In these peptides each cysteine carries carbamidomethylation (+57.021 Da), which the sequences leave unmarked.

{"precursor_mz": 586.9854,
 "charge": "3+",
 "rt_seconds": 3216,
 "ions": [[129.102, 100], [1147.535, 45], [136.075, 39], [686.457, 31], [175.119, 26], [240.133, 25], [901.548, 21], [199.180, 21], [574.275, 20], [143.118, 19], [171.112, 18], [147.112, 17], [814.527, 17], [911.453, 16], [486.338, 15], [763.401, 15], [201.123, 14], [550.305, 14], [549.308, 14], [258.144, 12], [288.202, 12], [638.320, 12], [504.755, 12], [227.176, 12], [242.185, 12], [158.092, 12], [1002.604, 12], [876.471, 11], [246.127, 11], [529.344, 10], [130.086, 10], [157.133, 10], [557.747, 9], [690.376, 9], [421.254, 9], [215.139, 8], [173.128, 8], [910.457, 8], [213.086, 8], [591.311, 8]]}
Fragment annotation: 1147.54 is y9; 175.12 is y1; 240.13 is b3-H2O; 574.28 is y9^2+; 549.31 is y4; 258.14 is b3; 638.32 is y10^2+; 158.09 is y1-NH3; 421.25 is y3
Potential peptides:
1. GSILLKPEENEQVFR, 90%
Molecular formula: C78H127N21O25
Calculated mass: 1757.9312 Da
Error: +1.8 ppm
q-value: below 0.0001
Source protein: Wiskott-Aldrich syndrome protein (100124250, A0A7M7TB20)
Residues whose order the peaks leave open: G1-I3, P7-E11, V13-F14

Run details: The sample is from Nasonia vitripennis. Digestion: trypsin. Spectra from Q Exactive HF.